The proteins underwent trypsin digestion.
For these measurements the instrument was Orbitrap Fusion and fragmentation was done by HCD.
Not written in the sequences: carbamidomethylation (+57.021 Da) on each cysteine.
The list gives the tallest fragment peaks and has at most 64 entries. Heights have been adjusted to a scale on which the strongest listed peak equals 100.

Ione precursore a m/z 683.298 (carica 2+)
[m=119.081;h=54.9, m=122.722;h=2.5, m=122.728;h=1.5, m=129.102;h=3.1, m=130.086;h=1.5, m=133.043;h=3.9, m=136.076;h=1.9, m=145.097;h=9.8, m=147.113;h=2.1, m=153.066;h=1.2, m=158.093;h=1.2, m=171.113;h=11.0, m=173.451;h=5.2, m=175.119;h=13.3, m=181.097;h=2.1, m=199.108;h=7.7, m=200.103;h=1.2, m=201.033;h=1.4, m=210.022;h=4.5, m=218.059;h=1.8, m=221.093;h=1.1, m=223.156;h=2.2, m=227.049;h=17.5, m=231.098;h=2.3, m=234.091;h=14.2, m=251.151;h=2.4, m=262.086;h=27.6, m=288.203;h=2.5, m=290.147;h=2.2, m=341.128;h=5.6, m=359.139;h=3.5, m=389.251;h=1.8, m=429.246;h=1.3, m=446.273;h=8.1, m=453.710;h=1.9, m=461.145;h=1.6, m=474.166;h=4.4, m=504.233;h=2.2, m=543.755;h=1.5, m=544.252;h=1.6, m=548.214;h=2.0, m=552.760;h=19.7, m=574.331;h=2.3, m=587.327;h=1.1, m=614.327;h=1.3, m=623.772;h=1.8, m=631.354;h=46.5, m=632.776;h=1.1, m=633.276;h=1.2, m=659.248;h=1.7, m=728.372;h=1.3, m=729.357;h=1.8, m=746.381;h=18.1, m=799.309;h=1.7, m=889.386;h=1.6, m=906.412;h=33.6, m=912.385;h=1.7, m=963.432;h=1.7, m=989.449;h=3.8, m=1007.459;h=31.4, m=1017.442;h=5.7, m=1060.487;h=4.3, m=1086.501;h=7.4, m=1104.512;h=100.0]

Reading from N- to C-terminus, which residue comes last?
The residue is arginine (R).

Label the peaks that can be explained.
175.119 (y1) | 288.203 (y2) | 389.251 (y3) | 446.273 (y4) | 574.331 (y5) | 631.354 (y6) | 746.381 (y7) | 906.412 (y8) | 453.710 (y8^2+) | 1007.459 (y9) | 504.233 (y9^2+) | 1104.512 (y10) | 552.760 (y10^2+) | 632.776 (y11^2+) | 262.086 (b2) | 359.139 (b3) | 158.093 (y1-NH3) | 429.246 (y4-NH3) | 614.327 (y6-NH3) | 728.372 (y7-H2O) | 729.357 (y7-NH3) | 889.386 (y8-NH3) | 989.449 (y9-H2O) | 1086.501 (y10-H2O) | 543.755 (y10-H2O^2+) | 544.252 (y10-NH3^2+) | 623.772 (y11-H2O^2+) | 341.128 (b3-H2O) | 234.091 (a2) | 171.113 (int. PT-CO) | 181.097 (int. PT-H2O) | 199.108 (int. PT) | 461.145 (int. CN(+0.98)GQ) | 474.166 (int. PTCN(+0.98)) | 659.248 (int. PTCN(+0.98)GQ) | 133.043 (imm. C(cam)) | 633.276 (y11^2+ isotope)

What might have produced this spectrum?
1. TCPTCN(+0.98)GQGTIR (confident)

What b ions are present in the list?
b2 and b3.